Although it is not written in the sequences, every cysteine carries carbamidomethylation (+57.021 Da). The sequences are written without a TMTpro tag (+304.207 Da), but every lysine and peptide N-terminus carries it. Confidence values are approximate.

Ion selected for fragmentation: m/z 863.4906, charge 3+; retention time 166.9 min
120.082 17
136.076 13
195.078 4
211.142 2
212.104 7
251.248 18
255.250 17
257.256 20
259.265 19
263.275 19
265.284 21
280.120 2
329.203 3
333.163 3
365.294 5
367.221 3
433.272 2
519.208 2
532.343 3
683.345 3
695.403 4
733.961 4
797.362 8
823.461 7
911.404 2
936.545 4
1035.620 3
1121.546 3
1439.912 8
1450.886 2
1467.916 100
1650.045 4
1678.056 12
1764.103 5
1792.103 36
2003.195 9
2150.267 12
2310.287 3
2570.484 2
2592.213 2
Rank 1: QVYQIVKPLNPNFCFL (99%)
Elemental formula: C110[13C]14H192N24[15N]4O29S
Theoretical neutral mass: 2587.4482 Da
Share of listed intensity explained: 63%
Bond coverage: 12 of 15
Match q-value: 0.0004
What each peak is: y6+ (797.362), y7+ (911.404), y9+ (1121.546), b1+ (433.272), b2+ (532.343), b3+ (695.403), b4+ (823.461), b5+ (936.545), b6+ (1035.620), b7+ (1467.916), b9+ (1678.056), b10+ (1792.103), b12+ (2003.195), b13+ (2150.267), b14+ (2310.287), b7-NH3+ (1450.886), a7+ (1439.912), a10+ (1764.103), internal-PL (211.142), internal-NP (212.104), imm(F) (120.082), imm(Y) (136.076)

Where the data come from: The sample comes from Cricetulus griseus. The sample: run type: fraction series; strain: CHO-K1 GS; material: cells; extract: tryptic peptides, high pH reversed-phase fraction; fraction: fraction 4. Proteolysis: trypsin. For these measurements the instrument was timsTOF Pro.